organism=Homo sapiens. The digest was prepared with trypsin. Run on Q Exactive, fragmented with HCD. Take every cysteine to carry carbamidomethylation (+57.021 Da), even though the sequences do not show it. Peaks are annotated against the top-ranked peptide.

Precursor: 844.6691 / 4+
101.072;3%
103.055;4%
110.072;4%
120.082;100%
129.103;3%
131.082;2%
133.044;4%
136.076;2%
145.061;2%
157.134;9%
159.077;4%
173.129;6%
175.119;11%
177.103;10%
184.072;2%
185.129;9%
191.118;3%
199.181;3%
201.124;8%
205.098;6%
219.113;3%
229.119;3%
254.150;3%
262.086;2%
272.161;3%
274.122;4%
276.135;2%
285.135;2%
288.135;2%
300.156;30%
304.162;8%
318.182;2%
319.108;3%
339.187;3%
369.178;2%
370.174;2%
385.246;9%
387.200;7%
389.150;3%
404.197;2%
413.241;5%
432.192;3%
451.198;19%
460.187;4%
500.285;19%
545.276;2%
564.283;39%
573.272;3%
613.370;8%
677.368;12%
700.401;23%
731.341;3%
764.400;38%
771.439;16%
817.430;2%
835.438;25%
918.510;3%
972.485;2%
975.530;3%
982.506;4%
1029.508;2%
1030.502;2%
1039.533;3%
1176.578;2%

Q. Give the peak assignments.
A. {"y1 +R": 175.119, "y2 +E": 304.162, "y3 +M[+15.9949]": 451.198, "y4 +L": 564.283, "y5 +L": 677.368, "y5++": 339.187, "y6 +S": 764.400, "y7 +A": 835.438, "y8 +F": 982.506, "y9 +G": 1039.533, "b2 +LA": 185.129, "b3 +D": 300.156, "b4 +L": 413.241, "b5 +C": 573.272, "b7 +TG": 731.341, "b9 +LQ": 972.485, "b10 +G": 1029.508, "b11 +F": 1176.578, "y3-CH4SO": 387.200, "y4-CH4SO": 500.285, "y5-CH4SO": 613.370, "y6-CH4SO": 700.401, "y7-CH4SO": 771.439, "y7-H2O": 817.430, "y8-CH4SO": 918.510, "y9-CH4SO": 975.530, "a2": 157.134, "a3": 272.161, "a4": 385.246, "a5": 545.276, "TG-CO internal": 131.082, "GS internal": 145.061, "TG internal": 159.077, "SL-CO internal": 173.129, "GF-CO internal": 177.103, "FA-CO internal": 191.118, "SL internal": 201.124, "GF internal": 205.098, "FA internal": 219.113, "DL internal": 229.119, "CT internal": 262.086, "LC internal": 274.122, "GFA internal": 276.135, "FH internal": 285.135, "GFL internal": 318.182, "CTG internal": 319.108, "DLC internal": 389.150, "LCTG internal": 432.192, "ADLC internal": 460.187, "Imm-Q": 101.072, "Imm-H": 110.072, "Imm-F": 120.082, "Imm-C(cam)": 133.044}

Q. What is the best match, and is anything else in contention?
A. LADLCTGLQGFLIFHSFGGGTGSGFASLLM[+15.9949]ER, 99%

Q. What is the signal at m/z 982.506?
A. m/z 982.506 is labelled y8, which refers to the last 8 residues (FASLLMER), charge 1+.

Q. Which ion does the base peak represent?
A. The identity of the m/z 120.082 peak is Imm-F: the immonium ion of phenylalanine.

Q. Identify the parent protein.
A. Tubulin alpha-3C chain (TUBA3C, P0DPH7), residues 125 to 156; number of other genes with the same peptide: 1.

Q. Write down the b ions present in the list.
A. b2, b3, b4, b5, b7, b9, b10 and b11.